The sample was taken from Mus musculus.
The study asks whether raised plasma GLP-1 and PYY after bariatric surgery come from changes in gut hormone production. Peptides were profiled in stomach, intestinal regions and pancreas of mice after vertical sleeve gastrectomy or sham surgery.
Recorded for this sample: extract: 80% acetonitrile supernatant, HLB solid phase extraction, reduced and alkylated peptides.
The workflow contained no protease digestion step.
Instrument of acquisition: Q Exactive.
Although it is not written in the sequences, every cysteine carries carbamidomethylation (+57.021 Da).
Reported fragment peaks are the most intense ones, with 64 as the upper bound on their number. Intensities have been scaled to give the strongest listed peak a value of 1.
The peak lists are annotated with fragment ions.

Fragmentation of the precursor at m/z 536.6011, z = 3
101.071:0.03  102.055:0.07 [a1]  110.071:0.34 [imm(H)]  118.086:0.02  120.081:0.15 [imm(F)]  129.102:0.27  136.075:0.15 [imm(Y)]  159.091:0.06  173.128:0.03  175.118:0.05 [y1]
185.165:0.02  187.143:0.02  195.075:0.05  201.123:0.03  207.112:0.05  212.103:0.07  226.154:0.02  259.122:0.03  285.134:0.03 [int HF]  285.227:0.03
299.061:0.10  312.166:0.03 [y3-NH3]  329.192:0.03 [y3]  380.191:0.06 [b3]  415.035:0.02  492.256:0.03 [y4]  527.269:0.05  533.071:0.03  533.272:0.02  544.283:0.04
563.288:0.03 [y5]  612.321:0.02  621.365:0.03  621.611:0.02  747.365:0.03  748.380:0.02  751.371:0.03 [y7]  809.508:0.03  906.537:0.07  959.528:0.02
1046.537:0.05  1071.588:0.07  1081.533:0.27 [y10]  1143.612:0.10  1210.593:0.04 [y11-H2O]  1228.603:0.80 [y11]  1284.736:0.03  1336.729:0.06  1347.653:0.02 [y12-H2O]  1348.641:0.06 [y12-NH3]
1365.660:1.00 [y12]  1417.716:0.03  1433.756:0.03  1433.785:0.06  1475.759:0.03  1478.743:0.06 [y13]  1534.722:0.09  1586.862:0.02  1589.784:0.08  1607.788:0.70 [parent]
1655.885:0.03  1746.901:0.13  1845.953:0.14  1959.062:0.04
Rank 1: (ac)-SIHFSSRSTAYPGR
Confidence: firm
Also possible: none close
Modifications: acetylation on the N-terminus | Explained intensity: 64% | Bond coverage: 9 of 13 | Order not fixed by the main ion series: S5-R7, S8-T9, P12-G13